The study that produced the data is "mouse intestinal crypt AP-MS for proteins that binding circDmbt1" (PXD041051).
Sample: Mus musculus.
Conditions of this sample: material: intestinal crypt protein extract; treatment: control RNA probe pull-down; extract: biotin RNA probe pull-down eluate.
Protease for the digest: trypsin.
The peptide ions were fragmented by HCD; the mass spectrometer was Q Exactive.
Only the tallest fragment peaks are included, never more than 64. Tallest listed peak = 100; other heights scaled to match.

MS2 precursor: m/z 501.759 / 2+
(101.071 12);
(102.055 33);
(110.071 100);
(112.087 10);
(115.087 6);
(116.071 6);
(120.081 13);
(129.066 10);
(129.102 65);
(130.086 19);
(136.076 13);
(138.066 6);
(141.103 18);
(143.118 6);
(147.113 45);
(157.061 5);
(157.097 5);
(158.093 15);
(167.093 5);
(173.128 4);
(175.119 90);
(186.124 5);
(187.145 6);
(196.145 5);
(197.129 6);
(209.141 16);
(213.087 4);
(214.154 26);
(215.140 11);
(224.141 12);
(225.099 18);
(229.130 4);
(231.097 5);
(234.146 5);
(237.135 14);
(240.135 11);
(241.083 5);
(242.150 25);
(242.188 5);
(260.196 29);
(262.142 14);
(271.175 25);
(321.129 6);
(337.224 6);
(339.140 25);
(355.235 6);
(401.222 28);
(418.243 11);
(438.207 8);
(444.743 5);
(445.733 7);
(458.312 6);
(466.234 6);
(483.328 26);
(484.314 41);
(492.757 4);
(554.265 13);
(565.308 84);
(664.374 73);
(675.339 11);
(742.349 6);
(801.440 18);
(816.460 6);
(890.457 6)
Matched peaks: H immonium (110.071) | R-NH3 immonium (112.087) | F immonium (120.081) | y1-NH3 (158.093) | y1 (175.119) | internal HV-CO (209.141) | internal SH (225.099) | y2-NH3 (229.130) | internal HV (237.135) | b3-H2O (321.129) | b3 (339.140) | y7++ (401.222) | y4 (418.243) | b4 (438.207) | y8++ (444.743) | p-H2O++ (492.757) | y5 (565.308) | y6 (664.374) | y7 (801.440)
Hits:
1) (+57.02)-GSHVFTAAR - more likely than not